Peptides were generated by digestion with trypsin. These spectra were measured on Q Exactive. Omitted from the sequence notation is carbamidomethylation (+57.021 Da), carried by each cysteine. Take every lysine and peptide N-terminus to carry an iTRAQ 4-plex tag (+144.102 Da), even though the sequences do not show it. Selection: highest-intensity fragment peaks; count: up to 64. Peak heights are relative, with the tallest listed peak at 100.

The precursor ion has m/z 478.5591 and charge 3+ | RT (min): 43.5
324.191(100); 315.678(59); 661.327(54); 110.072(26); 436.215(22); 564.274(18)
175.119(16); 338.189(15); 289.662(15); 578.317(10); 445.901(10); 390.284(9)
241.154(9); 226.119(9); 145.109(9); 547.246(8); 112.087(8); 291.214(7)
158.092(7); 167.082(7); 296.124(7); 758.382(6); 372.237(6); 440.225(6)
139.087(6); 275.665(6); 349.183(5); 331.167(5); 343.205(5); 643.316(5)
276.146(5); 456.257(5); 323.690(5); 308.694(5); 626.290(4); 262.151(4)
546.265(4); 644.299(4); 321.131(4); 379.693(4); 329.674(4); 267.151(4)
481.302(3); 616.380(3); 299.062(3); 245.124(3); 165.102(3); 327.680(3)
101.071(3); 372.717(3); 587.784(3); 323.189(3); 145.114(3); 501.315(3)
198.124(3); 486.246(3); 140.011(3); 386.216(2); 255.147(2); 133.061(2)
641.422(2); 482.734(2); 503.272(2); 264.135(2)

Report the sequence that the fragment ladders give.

For the precursor at m/z 478.5591 in charge state 3+, the neutral mass is 1432.655 Da.

y series (read from the C-terminus; start 19.018, water plus a proton):
y1 175.119: +156.101 = R
y2 262.151: +87.032 = S
y3 349.183: +87.032 = S
y4 436.215: +87.032 = S
y5 564.274: +128.059 = Q
y6 661.327: +97.053 = P
y7 758.382: +97.055 = P
Whole peptide (MH+) minus the last y ion: 675.28 = a gap that this step does not resolve

The steps fix (675.28 Da)PPQSSSR, where a mass stands for residues that they leave open.

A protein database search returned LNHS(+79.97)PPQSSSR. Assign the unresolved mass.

675.28 = (+144.10)-LNHS(+79.97) (calculated 675.286)
Total: 1432.658 Da calculated, 1432.655 Da from the precursor.

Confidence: near certain, 99%
Peaks accounted for:
y6: 661.327
H immonium: 110.072
y4: 436.215
y5: 564.274
y1: 175.119
b5-H3PO4++: 338.189
b4-H3PO4++: 289.662
b4-H3PO4: 578.317
precursor-H3PO4+++: 445.901
internal-PQ: 226.119
tag ion: 145.109
y5-NH3: 547.246
R-NH3 immonium: 112.087
y1-NH3: 158.092
y7: 758.382
b2: 372.237
y3: 349.183
y6++: 331.167
y6-H2O: 643.316
y2: 262.151
y5-H2O: 546.265
y6-NH3: 644.299
y7++: 379.693
a3: 481.302
y2-NH3: 245.124
Q immonium: 101.071
internal-PQ-CO: 198.124
y9-H3PO4++: 482.734